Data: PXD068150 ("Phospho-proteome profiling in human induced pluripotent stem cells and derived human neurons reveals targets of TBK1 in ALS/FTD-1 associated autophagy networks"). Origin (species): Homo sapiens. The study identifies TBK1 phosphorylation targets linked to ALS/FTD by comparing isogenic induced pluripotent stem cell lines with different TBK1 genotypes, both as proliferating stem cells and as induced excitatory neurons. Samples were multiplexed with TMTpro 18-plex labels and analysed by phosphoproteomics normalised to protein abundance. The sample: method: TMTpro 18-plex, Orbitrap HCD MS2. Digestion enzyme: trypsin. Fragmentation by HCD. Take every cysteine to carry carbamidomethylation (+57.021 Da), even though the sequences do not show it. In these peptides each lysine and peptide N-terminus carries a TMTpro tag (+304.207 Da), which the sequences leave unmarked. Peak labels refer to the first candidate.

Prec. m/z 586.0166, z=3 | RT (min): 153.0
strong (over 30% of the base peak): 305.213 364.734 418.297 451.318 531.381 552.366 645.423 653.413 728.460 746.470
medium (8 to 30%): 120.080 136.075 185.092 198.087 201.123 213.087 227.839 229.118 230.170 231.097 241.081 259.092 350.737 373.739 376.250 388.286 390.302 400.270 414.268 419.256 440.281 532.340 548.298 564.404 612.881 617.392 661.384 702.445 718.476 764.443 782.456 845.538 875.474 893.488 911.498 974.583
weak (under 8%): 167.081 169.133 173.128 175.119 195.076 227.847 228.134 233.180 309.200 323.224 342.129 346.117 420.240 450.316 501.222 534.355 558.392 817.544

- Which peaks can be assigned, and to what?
  internal TV-CO = 173.128; internal TV = 201.123; internal ET-H2O = 213.087; internal LN = 228.134; internal VE = 229.118; internal ET = 231.097; internal EE-H2O = 241.081; internal EE = 259.092; cleaved tag = 305.213; a1+ = 390.302; b1+ = 418.297; y1+ = 451.318; b2+ = 531.381; y2-H2O+ = 534.355; y2+ = 552.366; b3+ = 645.423; y3+ = 653.413; a4+ = 718.476; b4-H2O+ = 728.460; b4+ = 746.470; y4-H2O+ = 764.443; y4+ = 782.456; a5+ = 817.544; b5+ = 845.538; y5-H2O+ = 893.488; y5+ = 911.498; b6+ = 974.583

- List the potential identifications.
  LLNTVEETTK (prob. 99%)

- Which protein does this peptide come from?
  Kinesin-like protein KIF11 (KIF11, P52732), residues 499 to 508.